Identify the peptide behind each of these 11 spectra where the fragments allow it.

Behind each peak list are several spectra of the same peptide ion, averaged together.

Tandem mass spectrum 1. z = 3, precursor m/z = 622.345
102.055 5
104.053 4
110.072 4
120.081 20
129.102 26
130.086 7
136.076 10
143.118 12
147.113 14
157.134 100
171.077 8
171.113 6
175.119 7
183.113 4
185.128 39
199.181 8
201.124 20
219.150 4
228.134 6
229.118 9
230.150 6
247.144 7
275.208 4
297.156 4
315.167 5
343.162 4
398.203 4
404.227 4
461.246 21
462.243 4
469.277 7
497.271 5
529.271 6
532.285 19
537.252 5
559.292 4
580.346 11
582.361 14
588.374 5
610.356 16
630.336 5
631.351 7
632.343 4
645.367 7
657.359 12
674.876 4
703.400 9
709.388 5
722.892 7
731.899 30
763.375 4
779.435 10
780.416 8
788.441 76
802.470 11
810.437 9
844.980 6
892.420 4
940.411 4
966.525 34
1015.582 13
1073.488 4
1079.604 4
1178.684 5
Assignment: ALLNSM[Carbamidomethyl]VIGVTEGFTKK
Chance of being right: 85%
Runners-up: [Carbamidomethyl]-ALLNSMVIGVTEGFTKK (10%)
Ion assignments (best match): 102.06 (imm. E), 104.05 (imm. M), 120.08 (imm. F), 129.10 (y1-18), 130.09 (y1-17), 147.11 (y1), 157.13 (a2), 185.13 (b2), 275.21 (y2), 297.16 (int(LNS-18)), 315.17 (int(LNS)), 580.35 (y5), 709.39 (y6), 810.44 (y7), 966.53 (y9), 1079.60 (y10), 1178.68 (y11)

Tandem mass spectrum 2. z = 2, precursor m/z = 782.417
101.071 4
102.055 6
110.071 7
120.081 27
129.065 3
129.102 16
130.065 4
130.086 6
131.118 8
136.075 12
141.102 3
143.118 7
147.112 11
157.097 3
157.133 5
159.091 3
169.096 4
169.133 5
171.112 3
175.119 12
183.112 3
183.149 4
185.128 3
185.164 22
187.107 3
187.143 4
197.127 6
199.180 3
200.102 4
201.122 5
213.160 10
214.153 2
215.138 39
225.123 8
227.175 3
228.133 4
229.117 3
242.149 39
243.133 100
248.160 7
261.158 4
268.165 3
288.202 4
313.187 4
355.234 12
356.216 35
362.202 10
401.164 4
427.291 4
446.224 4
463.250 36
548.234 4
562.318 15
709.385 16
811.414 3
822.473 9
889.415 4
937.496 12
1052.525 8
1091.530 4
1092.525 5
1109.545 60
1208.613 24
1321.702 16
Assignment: IQ[Deamidated]LVGDDLFVTNTK
Chance of being right: 99%
Ion assignments: 120.08 (imm. F), 129.10 (y1-18), 130.09 (y1-17), 147.11 (y1), 157.10 (int(VG)), 183.11 (int(VT-18)), 185.16 (int(LV-28)), 201.12 (int(VT)), 213.16 (int(LV)), 215.14 (a2), 225.12 (b2-18), 229.12 (int(DL)), 243.13 (b2), 248.16 (y2), 261.16 (int(LF)), 356.22 (b3), 362.20 (y3), 401.16 (int(GDDL)), 446.22 (y4-17), 463.25 (y4), 562.32 (y5), 709.39 (y6), 822.47 (y7), 937.50 (y8), 1052.53 (y9), 1091.53 (y10-18), 1092.53 (y10-17), 1109.55 (y10), 1208.61 (y11), 1321.70 (y12)

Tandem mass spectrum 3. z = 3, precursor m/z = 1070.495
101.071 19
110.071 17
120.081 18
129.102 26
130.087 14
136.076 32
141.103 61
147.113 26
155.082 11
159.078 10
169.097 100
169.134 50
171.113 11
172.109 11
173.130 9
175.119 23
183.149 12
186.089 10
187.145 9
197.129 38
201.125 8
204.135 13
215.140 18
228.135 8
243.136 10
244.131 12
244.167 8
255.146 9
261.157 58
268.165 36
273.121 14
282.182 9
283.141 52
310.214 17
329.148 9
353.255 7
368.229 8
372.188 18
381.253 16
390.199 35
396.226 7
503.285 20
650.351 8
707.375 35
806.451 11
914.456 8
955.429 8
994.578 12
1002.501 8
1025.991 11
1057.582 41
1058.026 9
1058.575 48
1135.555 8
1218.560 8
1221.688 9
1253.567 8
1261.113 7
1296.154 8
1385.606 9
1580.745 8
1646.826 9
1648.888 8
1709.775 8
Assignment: PLLSHADC[Carbamidomethyl]EASYPGQITNNM[Oxidation]ICAGFLEGGK
Chance of being right: 60%
Ion assignments: 101.07 (imm. Q), 110.07 (imm. H), 120.08 (imm. F), 129.10 (y1-18), 130.09 (y1-17), 136.08 (imm. Y), 147.11 (y1), 183.15 (a2), 204.14 (y2), 244.13 (y3-17), 261.16 (y3), 283.14 (int(PGQ)), 372.19 (y4-18), 390.20 (y4), 396.23 (int(PGQI)), 503.29 (y5), 650.35 (y6), 707.38 (y7)

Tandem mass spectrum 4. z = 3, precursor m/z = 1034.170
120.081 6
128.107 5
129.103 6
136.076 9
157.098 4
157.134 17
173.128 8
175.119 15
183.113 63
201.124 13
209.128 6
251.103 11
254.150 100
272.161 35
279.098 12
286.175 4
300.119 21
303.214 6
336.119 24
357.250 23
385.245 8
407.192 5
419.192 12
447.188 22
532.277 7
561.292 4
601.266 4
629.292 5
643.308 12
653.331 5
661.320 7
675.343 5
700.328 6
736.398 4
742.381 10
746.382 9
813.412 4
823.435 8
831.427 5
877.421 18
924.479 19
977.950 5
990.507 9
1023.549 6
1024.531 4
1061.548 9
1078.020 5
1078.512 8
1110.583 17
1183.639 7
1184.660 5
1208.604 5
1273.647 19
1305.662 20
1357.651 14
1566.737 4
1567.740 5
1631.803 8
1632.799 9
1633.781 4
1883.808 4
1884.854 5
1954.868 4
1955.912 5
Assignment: VTAIPSDFITVASTE[Oxidation]SC[Carbamidomethyl]PFAIMANEEKR
Chance of being right: 99%
Ion assignments: 120.08 (imm. F), 173.13 (a2), 175.12 (y1), 183.11 (b2-18), 201.12 (b2), 254.15 (b3-18), 272.16 (b3), 286.18 (int(TAI)), 300.12 (int(PSD)), 303.21 (y2), 357.25 (a4), 385.25 (b4), 447.19 (int(PSDF)), 653.33 (y11(2+)), 661.32 (int(PSDFIT)), 675.34 (y5), 746.38 (y6), 813.41 (b8-18), 831.43 (b8), 877.42 (y7), 990.51 (y8), 1061.55 (y9), 1208.60 (y10), 1305.66 (y11)

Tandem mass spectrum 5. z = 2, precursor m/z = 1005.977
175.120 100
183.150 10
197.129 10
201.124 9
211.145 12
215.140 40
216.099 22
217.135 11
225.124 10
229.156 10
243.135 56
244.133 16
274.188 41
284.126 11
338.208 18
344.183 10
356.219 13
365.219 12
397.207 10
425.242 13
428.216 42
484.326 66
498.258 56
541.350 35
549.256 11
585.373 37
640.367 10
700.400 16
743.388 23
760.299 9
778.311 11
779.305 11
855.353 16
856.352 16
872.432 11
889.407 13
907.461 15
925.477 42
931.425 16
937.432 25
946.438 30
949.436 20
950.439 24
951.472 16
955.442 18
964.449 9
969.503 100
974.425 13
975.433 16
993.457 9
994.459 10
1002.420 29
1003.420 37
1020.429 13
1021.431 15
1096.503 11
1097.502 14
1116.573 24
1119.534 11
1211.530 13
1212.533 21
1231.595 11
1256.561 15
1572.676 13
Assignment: ELLSQYD[Methylthio]FPGDDTPIVR
Chance of being right: 99%
Ion assignments: 175.12 (y1), 183.15 (int(PI-28)), 201.12 (int(LS)), 211.15 (int(PI)), 215.14 (a2), 216.10 (int(SQ)), 225.12 (b2-18), 243.14 (b2), 244.13 (b2 13C), 274.19 (y2), 338.21 (b3-18), 356.22 (b3), 425.24 (b4-18), 428.22 (y8-17(2+)), 484.33 (y4), 585.37 (y5), 700.40 (y6), 969.50 (y9), 1116.57 (y10)

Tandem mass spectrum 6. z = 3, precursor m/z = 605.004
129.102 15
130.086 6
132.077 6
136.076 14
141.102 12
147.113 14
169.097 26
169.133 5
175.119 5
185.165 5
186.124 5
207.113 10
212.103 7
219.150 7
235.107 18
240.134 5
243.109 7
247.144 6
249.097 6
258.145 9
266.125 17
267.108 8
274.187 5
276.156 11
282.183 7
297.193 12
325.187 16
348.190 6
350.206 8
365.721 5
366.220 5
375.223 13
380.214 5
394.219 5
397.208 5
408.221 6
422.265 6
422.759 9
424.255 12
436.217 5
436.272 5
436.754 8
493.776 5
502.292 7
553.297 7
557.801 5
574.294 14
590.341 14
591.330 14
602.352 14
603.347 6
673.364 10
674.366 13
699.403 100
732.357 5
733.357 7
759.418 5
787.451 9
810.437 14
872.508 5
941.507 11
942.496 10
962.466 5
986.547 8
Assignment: HQ[Deamidated]KPVPALNQPGGIVEK
Chance of being right: 95%
Ion assignments: 129.10 (y1-18), 130.09 (y1-17), 141.10 (int(PA-28)), 147.11 (y1), 169.10 (int(PA)), 212.10 (int(PGG)), 243.11 (int(NQ)), 249.10 (b2-18), 258.15 (y2-18), 267.11 (b2), 276.16 (y2), 282.18 (int(PAL)), 325.19 (int(PGGI)), 350.21 (y7(2+)), 375.22 (y3), 380.21 (b7(2+)), 424.26 (int(PGGIV)), 436.75 (b8(2+)), 493.78 (b9(2+)), 553.30 (int(PGGIVE)), 557.80 (b10(2+)), 574.29 (b5-17), 591.33 (b5), 602.35 (y6), 603.35 (y6 13C), 699.40 (y7), 759.42 (b7), 810.44 (y8-17), 872.51 (b8), 941.51 (y9), 942.50 (y9 13C), 986.55 (b9)

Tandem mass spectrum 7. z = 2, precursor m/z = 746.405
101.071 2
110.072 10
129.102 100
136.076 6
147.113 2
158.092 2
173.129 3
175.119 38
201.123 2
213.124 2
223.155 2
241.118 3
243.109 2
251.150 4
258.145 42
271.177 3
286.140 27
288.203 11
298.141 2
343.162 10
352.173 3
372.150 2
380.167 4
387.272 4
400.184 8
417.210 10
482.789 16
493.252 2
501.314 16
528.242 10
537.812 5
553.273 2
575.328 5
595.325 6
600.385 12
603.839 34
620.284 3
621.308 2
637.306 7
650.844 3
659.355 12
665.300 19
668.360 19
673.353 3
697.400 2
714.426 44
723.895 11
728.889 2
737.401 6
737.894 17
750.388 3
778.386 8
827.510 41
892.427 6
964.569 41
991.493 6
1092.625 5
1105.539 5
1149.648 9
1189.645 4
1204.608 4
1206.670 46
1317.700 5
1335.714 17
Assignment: [Carbamyl]-IEGGQHLNVNVLR
Chance of being right: 99%
Ion assignments: 101.07 (imm. Q), 110.07 (imm. H), 129.10 (a1), 158.09 (y1-17), 175.12 (y1), 223.16 (int(HL-28)), 243.11 (int(GGQ)), 251.15 (int(HL)), 258.15 (a2), 271.18 (y2-17), 286.14 (b2), 288.20 (y2), 343.16 (b3), 372.15 (int(EGGQ)), 380.17 (int(GGQH)), 387.27 (y3), 400.18 (b4), 482.79 (y8(2+)), 493.25 (int(QHLN)), 501.31 (y4), 528.24 (b5), 553.27 (b10(2+)), 575.33 (y10(2+)), 595.33 (y11-17(2+)), 600.39 (y5), 603.84 (y11(2+)), 637.31 (a6), 659.36 (b12(2+)), 665.30 (b6), 668.36 (y12(2+)), 697.40 (y6-17), 714.43 (y6), 737.40 (p-18(2+)), 737.89 (p-17(2+)), 750.39 (a7), 778.39 (b7), 827.51 (y7), 892.43 (b8), 964.57 (y8), 991.49 (b9), 1092.63 (y9), 1105.54 (b10), 1149.65 (y10), 1189.65 (y11-17), 1204.61 (b11), 1206.67 (y11), 1317.70 (b12), 1335.71 (y12)

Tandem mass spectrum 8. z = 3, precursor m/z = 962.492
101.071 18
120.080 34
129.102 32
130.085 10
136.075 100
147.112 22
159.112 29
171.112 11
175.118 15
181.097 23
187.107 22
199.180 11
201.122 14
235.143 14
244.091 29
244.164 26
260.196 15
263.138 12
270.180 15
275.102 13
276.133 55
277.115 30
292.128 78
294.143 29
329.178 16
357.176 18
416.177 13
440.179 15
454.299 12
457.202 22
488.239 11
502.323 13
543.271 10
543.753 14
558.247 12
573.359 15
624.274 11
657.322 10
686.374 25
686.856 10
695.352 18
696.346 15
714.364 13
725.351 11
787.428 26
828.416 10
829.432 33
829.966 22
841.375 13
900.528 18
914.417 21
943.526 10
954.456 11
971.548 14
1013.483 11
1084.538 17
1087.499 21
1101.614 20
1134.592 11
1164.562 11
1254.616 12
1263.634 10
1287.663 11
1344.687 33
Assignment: SVNDVKADEQ[Deamidated]ILDIGDASAQELAEILK
Chance of being right: 99%
Ion assignments: 101.07 (imm. Q), 129.10 (y1-18), 130.09 (y1-17), 147.11 (y1), 159.11 (a2), 187.11 (b2), 244.09 (int(GDA)), 260.20 (y2), 357.18 (int(IGDA)), 416.18 (b4), 502.32 (y4), 573.36 (y5), 657.32 (b12(2+)), 686.37 (a7), 696.35 (b7-18), 714.36 (b7), 943.53 (y8), 1087.50 (b10), 1101.61 (y10), 1287.66 (y12), 1344.69 (y13)

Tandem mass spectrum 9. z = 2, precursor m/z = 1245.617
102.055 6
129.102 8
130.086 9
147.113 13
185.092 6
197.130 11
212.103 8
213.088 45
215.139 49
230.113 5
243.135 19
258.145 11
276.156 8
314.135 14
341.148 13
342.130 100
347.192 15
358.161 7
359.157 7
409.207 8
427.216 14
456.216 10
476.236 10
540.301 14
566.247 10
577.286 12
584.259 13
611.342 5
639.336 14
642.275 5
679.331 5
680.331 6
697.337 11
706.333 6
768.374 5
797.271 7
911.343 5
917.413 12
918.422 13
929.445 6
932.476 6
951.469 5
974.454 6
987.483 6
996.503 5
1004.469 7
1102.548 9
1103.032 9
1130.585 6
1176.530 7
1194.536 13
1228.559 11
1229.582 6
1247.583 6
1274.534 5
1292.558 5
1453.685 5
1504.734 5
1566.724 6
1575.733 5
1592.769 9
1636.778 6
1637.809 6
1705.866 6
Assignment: ELPDELLALVDIITPNETEAEK with a potassium ion in place of a proton (+37.956 Da); the site is not settled
Chance of being right: 90%
Ion assignments: 102.06 (a1), 129.10 (y1-18), 130.09 (y1-17), 147.11 (y1), 215.14 (a2), 243.14 (b2), 258.15 (y2-18), 276.16 (y2), 341.15 (int(PNE)), 342.13 (int(PDE)), 347.19 (y3), 358.16 (int(DEL)), 476.24 (y4), 566.25 (b5-18), 577.29 (y5), 584.26 (b5), 639.34 (int(PDELLA)), 642.28 (int(PNETEA)), 679.33 (b6-18), 697.34 (b6), 706.33 (y6), 917.41 (y8), 918.42 (y8 13C), 1592.77 (y14-17)

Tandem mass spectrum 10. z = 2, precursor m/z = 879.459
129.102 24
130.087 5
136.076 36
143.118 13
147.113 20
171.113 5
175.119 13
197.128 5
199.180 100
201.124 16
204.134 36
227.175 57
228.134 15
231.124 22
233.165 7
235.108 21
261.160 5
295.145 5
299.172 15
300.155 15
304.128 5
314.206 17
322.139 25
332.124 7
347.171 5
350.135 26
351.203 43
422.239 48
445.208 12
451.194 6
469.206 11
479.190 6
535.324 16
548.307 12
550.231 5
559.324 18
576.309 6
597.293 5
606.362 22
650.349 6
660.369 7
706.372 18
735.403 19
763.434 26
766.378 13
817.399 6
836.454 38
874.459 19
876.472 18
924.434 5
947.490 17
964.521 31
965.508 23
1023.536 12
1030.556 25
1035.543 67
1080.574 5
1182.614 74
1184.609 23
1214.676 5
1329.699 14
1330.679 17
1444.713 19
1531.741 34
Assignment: LLSNF[Deamidated]FAQTEALAFGK
Chance of being right: 99%
Ion assignments: 129.10 (y1-18), 130.09 (y1-17), 147.11 (y1), 199.18 (a2), 201.12 (int(LS)), 204.13 (y2), 227.18 (b2), 314.21 (b3), 332.12 (int(SNF[Deamidated]-18)), 347.17 (int(FAQ)), 350.14 (int(SNF[Deamidated])), 351.20 (y3), 422.24 (y4), 535.32 (y5), 548.31 (a5), 576.31 (b5), 606.36 (y6), 735.40 (y7), 766.38 (y14(2+)), 836.45 (y8), 947.49 (y9-17), 964.52 (y9), 965.51 (y9 13C), 1035.54 (y10), 1182.61 (y11), 1330.68 (y12), 1444.71 (y13), 1531.74 (y14)

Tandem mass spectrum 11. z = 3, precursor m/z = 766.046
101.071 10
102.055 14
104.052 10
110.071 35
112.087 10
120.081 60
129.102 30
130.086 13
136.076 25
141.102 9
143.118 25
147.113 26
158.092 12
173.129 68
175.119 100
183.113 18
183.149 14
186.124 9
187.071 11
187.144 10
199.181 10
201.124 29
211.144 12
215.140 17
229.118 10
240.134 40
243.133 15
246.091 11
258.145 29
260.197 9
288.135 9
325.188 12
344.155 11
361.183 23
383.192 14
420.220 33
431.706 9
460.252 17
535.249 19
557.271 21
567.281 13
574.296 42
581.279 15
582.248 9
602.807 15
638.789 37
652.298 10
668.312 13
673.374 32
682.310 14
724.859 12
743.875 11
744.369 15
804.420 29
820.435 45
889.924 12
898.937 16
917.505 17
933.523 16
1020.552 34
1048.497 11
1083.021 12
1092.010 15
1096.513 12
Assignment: LSGLEPLNIGEDSLFVNVGER + a potassium ion in place of a proton (+37.956 Da) (site open)
Chance of being right: 99%
Ion assignments: 102.06 (imm. E), 112.09 (imm. R-17), 120.08 (imm. F), 158.09 (y1-17), 173.13 (a2), 175.12 (y1), 183.11 (b2-18), 183.15 (int(PL-28)), 187.07 (int(GE)), 201.12 (b2), 211.14 (int(PL)), 240.13 (b3-18), 258.15 (b3), 325.19 (int(PLN)), 344.16 (y3-17), 361.18 (y3), 460.25 (y4), 557.27 (y5-17), 574.30 (y5), 673.37 (y6), 820.44 (y7), 933.52 (y8), 1020.55 (y9), 1048.50 (y19(2+)), 1083.02 (y20-18(2+)), 1092.01 (y20(2+))

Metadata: The sample was obtained from Escherichia coli. Fragmentation method: HCD.